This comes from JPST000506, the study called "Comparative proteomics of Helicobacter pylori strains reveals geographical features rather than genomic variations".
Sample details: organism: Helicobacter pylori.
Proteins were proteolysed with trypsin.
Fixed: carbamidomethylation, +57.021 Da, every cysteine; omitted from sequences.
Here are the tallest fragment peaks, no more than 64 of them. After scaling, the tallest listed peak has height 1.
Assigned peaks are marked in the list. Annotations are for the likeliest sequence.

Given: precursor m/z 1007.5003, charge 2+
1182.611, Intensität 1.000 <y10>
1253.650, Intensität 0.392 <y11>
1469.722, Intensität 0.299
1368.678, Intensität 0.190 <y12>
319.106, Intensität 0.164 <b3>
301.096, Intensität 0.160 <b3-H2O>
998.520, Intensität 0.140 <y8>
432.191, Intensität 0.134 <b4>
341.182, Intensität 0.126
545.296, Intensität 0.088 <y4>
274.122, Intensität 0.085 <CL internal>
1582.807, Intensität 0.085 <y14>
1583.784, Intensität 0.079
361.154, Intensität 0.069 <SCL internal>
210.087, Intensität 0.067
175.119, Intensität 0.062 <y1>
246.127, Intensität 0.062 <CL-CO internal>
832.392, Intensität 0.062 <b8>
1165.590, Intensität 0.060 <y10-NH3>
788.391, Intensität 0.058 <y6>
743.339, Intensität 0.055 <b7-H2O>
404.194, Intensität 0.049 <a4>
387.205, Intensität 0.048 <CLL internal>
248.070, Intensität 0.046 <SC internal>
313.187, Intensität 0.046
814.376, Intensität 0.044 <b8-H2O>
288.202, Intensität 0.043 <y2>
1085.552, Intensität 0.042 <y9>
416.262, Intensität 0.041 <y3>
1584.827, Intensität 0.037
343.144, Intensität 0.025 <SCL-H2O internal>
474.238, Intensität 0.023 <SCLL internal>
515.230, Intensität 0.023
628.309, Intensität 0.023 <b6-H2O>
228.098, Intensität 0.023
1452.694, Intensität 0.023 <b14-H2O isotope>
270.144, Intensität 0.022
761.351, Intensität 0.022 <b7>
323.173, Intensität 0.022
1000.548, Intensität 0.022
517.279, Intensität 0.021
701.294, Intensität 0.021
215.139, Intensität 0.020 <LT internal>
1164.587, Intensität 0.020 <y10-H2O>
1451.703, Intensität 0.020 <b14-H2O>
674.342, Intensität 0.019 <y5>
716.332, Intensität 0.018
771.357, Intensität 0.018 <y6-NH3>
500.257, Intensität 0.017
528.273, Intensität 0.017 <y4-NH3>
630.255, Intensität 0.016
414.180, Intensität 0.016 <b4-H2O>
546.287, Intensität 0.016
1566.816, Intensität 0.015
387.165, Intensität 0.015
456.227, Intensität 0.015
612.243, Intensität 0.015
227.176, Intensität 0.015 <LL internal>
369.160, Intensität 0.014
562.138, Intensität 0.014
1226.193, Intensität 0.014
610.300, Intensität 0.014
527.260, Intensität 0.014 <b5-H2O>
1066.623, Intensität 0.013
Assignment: ASCLLTDAPSPINEEQLR (confidence 0.99)
Modifications: only the fixed ones; Precursor error: +1.2 ppm; Matched intensity: 77%; Backbone bonds with an ion: 13 of 17; Taxon: Helicobacter pylori; Order taken from the database: A1-C3, L5-T6, P11-I12